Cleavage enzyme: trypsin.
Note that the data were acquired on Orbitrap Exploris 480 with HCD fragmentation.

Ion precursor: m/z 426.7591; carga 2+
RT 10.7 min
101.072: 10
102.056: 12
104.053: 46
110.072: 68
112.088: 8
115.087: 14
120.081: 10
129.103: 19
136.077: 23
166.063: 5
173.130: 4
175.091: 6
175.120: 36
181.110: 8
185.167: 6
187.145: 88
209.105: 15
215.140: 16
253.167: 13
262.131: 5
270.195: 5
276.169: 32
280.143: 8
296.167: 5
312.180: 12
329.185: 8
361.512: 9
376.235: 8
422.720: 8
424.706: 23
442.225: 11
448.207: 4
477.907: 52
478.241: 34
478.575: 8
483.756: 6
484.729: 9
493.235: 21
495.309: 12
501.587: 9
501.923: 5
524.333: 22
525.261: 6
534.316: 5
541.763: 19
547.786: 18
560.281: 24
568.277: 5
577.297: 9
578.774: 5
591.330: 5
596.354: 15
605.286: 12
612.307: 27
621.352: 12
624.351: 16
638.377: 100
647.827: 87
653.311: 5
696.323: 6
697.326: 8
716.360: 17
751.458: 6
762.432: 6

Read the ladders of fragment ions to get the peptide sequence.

Neutral precursor mass: 851.504 Da, from m/z 426.7591 at charge 2+.

The y series is read from the C-terminus and starts from water plus a proton (19.018):
y1 175.120: +156.102 = R
y2 312.180: +137.060 = H
y4 524.333: +212.153 = possibly L/I + V (order not shown)
y5 638.377: +114.044 = N
y6 751.458: +113.081 = L/I
From the final y ion to the whole peptide (MH+): 101.05 = T

Reading from the N-terminal end, the b series starts at a proton (1.007):
b2 215.140: +214.133 = possibly L/I + T (order not shown)
b3 329.185: +114.045 = N

Result: TLN[212.153]HR, incomplete where a mass is shown. L = Leu or Ile.

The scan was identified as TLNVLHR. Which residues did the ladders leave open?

- VL: calculated 212.152, observed 212.153
Peptide mass: 851.498 Da (calculated).

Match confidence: 99%
Peak annotations:
imm(H) 110.072
imm(R-NH3) 112.088
y1 175.120
a2 187.145
b2 215.140
y2 312.180
b3 329.185
y6(2+) 376.235
y4 524.333
y5-NH3 621.352
y5 638.377
y6 751.458